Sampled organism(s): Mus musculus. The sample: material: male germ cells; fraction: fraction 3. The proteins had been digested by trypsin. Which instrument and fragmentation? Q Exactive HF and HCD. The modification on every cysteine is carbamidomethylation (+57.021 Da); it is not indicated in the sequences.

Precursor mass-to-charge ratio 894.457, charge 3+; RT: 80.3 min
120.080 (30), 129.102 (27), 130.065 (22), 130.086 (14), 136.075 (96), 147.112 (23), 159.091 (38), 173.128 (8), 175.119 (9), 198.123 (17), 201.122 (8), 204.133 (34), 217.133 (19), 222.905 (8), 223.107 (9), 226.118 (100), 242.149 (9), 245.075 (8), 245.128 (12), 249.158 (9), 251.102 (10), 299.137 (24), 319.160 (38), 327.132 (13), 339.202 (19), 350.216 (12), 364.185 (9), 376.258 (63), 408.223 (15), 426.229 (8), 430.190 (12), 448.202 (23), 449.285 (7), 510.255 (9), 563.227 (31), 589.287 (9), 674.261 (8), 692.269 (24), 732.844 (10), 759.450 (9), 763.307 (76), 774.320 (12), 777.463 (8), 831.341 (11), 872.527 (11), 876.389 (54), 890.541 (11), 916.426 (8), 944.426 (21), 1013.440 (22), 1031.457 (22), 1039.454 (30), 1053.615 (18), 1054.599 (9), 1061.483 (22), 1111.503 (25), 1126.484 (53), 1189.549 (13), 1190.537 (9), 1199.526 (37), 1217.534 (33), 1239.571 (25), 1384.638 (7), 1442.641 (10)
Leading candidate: VLHVVQTLYPFSSVTEEELSFEK
How sure: 90%
Theoretical neutral mass: 2680.3636 Da
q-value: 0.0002
Species: Mus musculus
Assigned peaks:
* 136.075 = immonium Y
* 120.080 = immonium F
* 129.102 = y1-H2O
* 1111.503 = y9
* 147.112 = y1
* 1053.615 = b9
* 130.086 = y1-NH3
* 350.216 = b3
* 872.527 = b8-H2O
* 890.541 = b8
* 759.450 = b7-H2O
* 510.255 = y4
* 777.463 = b7
* 449.285 = b4
* 1384.638 = y12